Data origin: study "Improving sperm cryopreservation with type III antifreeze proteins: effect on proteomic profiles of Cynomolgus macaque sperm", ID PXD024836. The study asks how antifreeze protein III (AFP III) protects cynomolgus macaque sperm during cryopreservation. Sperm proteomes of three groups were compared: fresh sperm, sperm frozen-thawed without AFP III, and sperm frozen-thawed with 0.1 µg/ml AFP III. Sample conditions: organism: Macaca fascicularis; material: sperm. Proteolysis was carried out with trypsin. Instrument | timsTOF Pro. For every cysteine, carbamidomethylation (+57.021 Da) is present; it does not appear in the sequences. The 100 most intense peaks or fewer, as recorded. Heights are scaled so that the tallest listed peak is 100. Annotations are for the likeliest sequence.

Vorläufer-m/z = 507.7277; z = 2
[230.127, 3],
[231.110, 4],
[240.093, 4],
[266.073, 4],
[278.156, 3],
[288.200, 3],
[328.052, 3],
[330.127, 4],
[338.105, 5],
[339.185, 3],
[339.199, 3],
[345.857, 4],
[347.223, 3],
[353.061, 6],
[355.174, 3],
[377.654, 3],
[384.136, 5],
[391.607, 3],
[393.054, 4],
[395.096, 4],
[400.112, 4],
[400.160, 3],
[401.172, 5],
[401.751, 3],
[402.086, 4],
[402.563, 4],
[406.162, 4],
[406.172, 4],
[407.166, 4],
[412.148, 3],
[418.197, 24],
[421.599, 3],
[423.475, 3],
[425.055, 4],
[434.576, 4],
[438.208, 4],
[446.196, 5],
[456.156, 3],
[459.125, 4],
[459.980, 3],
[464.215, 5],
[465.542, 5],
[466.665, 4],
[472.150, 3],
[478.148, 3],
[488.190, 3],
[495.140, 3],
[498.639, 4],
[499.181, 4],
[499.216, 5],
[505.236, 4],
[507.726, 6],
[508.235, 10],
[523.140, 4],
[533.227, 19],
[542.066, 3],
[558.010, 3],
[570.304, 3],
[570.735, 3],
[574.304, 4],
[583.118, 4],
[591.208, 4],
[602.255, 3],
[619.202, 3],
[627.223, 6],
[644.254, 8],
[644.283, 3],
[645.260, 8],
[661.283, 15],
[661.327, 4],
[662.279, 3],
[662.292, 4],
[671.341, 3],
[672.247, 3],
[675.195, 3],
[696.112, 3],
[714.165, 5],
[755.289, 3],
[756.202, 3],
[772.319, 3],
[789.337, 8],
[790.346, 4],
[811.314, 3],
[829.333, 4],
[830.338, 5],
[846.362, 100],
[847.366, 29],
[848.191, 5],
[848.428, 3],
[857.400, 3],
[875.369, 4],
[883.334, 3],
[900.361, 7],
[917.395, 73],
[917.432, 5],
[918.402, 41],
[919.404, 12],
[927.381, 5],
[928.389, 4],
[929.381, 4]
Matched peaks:
- y7, 846.36
- y8, 917.40
- y8 isotope, 918.40
- y7 isotope, 847.37
- y3, 418.20
- y4, 533.23
- y5, 661.28
- y8 2nd isotope, 919.40
- y5-NH3, 644.25
- y6, 789.34
- y8-NH3, 900.36
- precursor 2+, 507.73
- precursor-NH3 2+, 499.22
- b5-H2O, 464.22
- y3-NH3, 401.17
- y5 isotope, 662.29
- y6 isotope, 790.35
- y7-NH3, 829.33
- y6-NH3, 772.32
Candidate sequences:
#1 PAGQQDQDR	near certain, 99%
Modifications: none
Theoretical neutral mass: 1013.4526 Da
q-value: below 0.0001
Precursor neutral mass: 1013.441 Da
Order not shown by the fragments: Q7-R9